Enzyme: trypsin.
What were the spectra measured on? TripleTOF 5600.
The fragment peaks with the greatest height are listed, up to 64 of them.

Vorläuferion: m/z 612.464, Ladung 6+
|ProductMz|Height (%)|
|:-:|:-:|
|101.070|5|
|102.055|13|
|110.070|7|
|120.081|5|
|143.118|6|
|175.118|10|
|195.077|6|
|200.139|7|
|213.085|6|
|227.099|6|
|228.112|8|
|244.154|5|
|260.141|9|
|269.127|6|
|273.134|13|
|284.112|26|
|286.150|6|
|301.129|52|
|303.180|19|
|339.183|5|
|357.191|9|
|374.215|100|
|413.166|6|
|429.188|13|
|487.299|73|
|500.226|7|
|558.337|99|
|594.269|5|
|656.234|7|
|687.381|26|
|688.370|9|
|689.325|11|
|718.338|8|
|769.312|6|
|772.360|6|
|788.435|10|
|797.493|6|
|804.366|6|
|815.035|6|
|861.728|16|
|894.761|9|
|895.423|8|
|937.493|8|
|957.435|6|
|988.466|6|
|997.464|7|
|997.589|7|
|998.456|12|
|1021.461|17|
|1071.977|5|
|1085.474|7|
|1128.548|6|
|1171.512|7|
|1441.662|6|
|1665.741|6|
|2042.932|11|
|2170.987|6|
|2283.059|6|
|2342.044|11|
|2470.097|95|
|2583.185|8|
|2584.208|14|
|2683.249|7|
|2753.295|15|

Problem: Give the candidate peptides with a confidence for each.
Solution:
  YHQAFADRDQSEQQRHESQQLVAETEALAQR: confident, 99%

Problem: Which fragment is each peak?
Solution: y3 at 374.215, y5 at 558.337, b20 at 2470.097, y4 at 487.299, b2 at 301.129, y6 at 687.381, y2 at 303.180, b21+++ at 861.728, b23 at 2753.295, b21 isotope at 2584.208, imm(E) at 102.055, a2 at 273.134, b3 at 429.188, b19 at 2342.044, y7 at 788.435, y1 at 175.118, y3-NH3 at 357.191, b22+++ at 894.761, b6 at 718.338, b21 at 2583.185, b4 at 500.226, b19++ at 1171.512, imm(H) at 110.070, b24++ at 1441.662, y2-NH3 at 286.150, y4++ at 244.154, imm(F) at 120.081, imm(Q) at 101.070

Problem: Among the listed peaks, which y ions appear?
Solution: y1, y2, y3, y4, y5, y6 and y7.

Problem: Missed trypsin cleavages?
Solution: The count is 2, after R8 and R15.

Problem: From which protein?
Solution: Tektin (LOC110259951, A0A4X1SYW5), residues 64 to 94; it is shared, with other genes numbering 1.